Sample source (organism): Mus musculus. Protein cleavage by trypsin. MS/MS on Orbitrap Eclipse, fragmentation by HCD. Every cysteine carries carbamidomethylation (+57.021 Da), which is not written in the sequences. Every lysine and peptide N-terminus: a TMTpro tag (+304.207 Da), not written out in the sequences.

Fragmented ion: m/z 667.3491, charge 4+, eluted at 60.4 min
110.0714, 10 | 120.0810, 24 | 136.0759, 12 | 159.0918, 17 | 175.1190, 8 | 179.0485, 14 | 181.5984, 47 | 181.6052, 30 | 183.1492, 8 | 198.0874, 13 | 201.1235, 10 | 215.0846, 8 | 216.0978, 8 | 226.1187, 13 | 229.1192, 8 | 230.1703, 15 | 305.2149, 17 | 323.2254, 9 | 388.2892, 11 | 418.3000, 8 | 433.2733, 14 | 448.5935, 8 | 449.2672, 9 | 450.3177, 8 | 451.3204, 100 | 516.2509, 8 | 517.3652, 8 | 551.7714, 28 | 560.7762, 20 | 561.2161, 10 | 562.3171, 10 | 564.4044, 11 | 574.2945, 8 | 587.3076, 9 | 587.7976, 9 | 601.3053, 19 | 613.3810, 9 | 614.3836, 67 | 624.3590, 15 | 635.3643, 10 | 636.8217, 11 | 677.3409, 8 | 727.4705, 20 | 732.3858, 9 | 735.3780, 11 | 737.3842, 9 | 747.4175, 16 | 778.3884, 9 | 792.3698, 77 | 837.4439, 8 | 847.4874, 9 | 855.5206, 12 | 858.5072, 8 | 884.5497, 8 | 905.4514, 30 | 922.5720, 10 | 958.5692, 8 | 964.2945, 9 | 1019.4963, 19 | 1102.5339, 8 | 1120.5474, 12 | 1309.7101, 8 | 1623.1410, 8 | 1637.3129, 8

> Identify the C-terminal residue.
Lysine [K].

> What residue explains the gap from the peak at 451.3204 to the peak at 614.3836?
gap=163.0632; residue=tyrosine (Y); residue mass=163.0633

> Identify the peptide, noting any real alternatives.
* GAEDDLNTVAAGTMTGMLYK (prob. 0.99)

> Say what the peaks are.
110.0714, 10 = unknown | 120.0810, 24 = unknown | 136.0759, 12 = imm(Y) | 159.0918, 17 = unknown | 175.1190, 8 = unknown | 179.0485, 14 = unknown | 181.5984, 47 = unknown | 181.6052, 30 = unknown | 183.1492, 8 = unknown | 198.0874, 13 = unknown | 201.1235, 10 = unknown | 215.0846, 8 = unknown | 216.0978, 8 = unknown | 226.1187, 13 = unknown | 229.1192, 8 = unknown | 230.1703, 15 = unknown | 305.2149, 17 = whole tag | 323.2254, 9 = unknown | 388.2892, 11 = unknown | 418.3000, 8 = unknown | 433.2733, 14 = b2 | 448.5935, 8 = unknown | 449.2672, 9 = unknown | 450.3177, 8 = unknown | 451.3204, 100 = y1 | 516.2509, 8 = unknown | 517.3652, 8 = unknown | 551.7714, 28 = unknown | 560.7762, 20 = unknown | 561.2161, 10 = unknown | 562.3171, 10 = b3 | 564.4044, 11 = unknown | 574.2945, 8 = unknown | 587.3076, 9 = unknown | 587.7976, 9 = unknown | 601.3053, 19 = unknown | 613.3810, 9 = unknown | 614.3836, 67 = y2 | 624.3590, 15 = unknown | 635.3643, 10 = unknown | 636.8217, 11 = unknown | 677.3409, 8 = b4 | 727.4705, 20 = y3 | 732.3858, 9 = unknown | 735.3780, 11 = unknown | 737.3842, 9 = unknown | 747.4175, 16 = unknown | 778.3884, 9 = unknown | 792.3698, 77 = b5 | 837.4439, 8 = unknown | 847.4874, 9 = unknown | 855.5206, 12 = unknown | 858.5072, 8 = y4 | 884.5497, 8 = unknown | 905.4514, 30 = b6 | 922.5720, 10 = unknown | 958.5692, 8 = unknown | 964.2945, 9 = unknown | 1019.4963, 19 = b7 | 1102.5339, 8 = b8-18 | 1120.5474, 12 = b8 | 1309.7101, 8 = unknown | 1623.1410, 8 = unknown | 1637.3129, 8 = unknown